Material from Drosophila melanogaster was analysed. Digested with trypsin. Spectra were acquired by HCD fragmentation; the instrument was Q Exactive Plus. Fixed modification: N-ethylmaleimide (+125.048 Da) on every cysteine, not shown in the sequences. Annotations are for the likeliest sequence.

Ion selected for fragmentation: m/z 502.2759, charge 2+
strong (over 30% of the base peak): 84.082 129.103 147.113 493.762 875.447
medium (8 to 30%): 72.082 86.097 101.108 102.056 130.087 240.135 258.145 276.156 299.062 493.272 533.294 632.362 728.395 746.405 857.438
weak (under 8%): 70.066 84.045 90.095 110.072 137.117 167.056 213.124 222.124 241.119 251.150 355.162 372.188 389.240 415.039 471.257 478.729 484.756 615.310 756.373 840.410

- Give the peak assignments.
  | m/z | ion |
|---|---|
| 147.113 | y1 |
| 276.156 | y2 |
| 389.240 | y3 |
| 533.294 | y5 |
| 632.362 | y6 |
| 746.405 | y7 |
| 875.447 | y8 |
| 258.145 | b2 |
| 372.188 | b3 |
| 471.257 | b4 |
| 615.310 | b6 |
| 728.395 | b7 |
| 857.438 | b8 |
| 129.103 | y1-H2O |
| 130.087 | y1-NH3 |
| 240.135 | b2-H2O |
| 241.119 | b2-NH3 |
| 355.162 | b3-NH3 |
| 840.410 | b8-NH3 |
| 101.108 | a1 |
| 493.272 | parent-H2O(2+) |
| 493.762 | parent-NH3(2+) |
| 72.082 | imm V |
| 84.045 | imm E-H2O |
| 84.082 | imm K-NH3 |
| 86.097 | imm L/I |
| 102.056 | imm E |

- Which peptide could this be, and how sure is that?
  KENVGSLEK
Conf.: 0.99

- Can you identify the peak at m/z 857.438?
  The ion at m/z 857.438 is b8, corresponding to the first 8 residues (KENVGSLE), charge 1+.

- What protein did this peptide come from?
  IGF-II mRNA-binding protein, isoform L (Imp, M9NF14), residues 181 to 189.